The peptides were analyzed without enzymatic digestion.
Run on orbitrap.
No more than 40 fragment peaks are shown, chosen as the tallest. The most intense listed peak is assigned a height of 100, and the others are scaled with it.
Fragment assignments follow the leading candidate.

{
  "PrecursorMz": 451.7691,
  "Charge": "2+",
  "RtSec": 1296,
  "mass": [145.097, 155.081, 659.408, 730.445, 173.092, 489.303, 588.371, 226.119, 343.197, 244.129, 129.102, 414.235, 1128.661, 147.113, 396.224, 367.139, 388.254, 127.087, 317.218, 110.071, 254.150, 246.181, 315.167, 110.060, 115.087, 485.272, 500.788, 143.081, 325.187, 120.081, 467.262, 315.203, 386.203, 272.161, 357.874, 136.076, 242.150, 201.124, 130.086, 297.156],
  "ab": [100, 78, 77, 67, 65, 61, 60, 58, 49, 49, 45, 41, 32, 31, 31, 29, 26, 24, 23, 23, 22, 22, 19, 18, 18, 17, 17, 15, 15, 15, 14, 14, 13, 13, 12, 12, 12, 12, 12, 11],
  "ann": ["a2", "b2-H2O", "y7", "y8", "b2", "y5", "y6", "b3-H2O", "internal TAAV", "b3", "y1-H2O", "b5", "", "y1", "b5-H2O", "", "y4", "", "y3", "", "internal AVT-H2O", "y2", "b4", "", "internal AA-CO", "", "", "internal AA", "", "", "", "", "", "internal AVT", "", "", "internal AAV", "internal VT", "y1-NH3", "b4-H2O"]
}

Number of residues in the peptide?
A total of 10 residues.

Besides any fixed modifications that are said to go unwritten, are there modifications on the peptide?
The answer is no.

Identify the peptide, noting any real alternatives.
{"ATAAVTAAVK": "very strong"}

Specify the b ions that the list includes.
b2, b3, b4 and b5.

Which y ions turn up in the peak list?
y1, y2, y3, y4, y5, y6, y7 and y8.